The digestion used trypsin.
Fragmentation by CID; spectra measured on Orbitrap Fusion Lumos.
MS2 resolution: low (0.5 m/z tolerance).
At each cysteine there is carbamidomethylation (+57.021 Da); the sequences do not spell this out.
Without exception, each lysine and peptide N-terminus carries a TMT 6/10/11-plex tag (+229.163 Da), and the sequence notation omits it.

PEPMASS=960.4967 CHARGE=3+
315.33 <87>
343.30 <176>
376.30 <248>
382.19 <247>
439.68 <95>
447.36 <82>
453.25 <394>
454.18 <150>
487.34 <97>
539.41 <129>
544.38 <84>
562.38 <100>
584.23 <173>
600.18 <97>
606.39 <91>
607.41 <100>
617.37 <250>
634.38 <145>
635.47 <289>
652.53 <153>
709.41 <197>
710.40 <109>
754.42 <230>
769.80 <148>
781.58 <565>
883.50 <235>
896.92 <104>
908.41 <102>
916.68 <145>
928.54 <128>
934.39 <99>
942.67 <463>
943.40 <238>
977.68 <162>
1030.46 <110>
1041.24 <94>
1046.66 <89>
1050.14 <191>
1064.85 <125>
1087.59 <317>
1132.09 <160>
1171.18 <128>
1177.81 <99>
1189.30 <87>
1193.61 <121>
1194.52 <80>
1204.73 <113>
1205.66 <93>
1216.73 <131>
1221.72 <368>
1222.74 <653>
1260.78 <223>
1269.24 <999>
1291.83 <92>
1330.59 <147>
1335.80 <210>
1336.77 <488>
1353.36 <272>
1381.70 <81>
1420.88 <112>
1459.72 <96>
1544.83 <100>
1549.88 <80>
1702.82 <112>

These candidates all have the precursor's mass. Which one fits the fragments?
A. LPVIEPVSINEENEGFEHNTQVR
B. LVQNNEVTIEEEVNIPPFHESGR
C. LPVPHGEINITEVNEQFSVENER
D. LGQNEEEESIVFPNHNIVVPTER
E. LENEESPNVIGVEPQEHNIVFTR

LPVIEPVSINEENEGFEHNTQVR, labeled A. Matched b and y ions stand at 27 for A, 6 for B, 5 for C, 5 for D and 5 for E.

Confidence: almost certain
Peak assignments:
  1269.24 y22++
  781.58 b5
  1087.59 y9
  1353.36 b22++
  617.37 y5
  883.50 y7
  754.42 y6
  1050.14 y18++
  343.30 b1
  977.68 b7
  1132.09 b18++
  652.53 b4
  1330.59 y11
  916.68 b15-H2O++
  1216.73 y10
  539.41 b3
  1171.18 y20++
  1064.85 b8
  1702.82 y14
  1420.88 b11
  1030.46 y8
  896.92 b14++
  908.41 y15++
  1177.81 b9
  487.34 y12+++
  1459.72 y12
  1291.83 b10
  1046.66 b8-H2O
  1189.30 b19++
  315.33 a1
  544.38 y9++
  1549.88 b12